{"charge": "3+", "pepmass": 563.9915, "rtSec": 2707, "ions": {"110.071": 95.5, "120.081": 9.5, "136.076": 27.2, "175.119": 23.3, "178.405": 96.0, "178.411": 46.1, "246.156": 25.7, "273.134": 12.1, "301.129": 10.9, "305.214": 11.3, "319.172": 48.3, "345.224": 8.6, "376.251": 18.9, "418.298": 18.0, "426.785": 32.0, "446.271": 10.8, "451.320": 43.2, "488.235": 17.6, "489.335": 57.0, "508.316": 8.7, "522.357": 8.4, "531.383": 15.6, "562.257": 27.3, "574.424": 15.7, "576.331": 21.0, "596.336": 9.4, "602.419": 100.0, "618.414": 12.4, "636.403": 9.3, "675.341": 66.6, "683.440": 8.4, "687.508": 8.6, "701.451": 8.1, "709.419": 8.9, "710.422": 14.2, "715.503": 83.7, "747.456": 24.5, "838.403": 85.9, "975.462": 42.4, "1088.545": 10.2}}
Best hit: [TMTpro]-ALLIHYIQDSGR
Reliability: very strong, 99%
Mods: a TMTpro tag on the N-terminus
Calculated monoisotopic mass: 1688.9534 Da
Share of listed intensity explained: 67%
Bond coverage: 9 of 11
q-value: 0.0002
Observed mass: 1688.953 Da
Labelled peaks:
* 110.071 = H immonium
* 136.076 = Y immonium
* 175.119 = y1
* 273.134 = int. HY-CO
* 301.129 = int. HY
* 305.214 = intact tag
* 319.172 = y3
* 376.251 = b1
* 426.785 = b5 2+
* 488.235 = y8 2+
* 489.335 = b2
* 508.316 = b6 2+
* 562.257 = y5
* 574.424 = a3
* 602.419 = b3
* 675.341 = y6
* 687.508 = a4
* 715.503 = b4
* 838.403 = y7
* 975.462 = y8
* 1088.545 = y9

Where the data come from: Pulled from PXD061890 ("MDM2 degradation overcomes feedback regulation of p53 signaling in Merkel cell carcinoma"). The material is from Homo sapiens. Proteins were proteolysed with trypsin. Spectra from Orbitrap Fusion Lumos, fragmentation method HCD.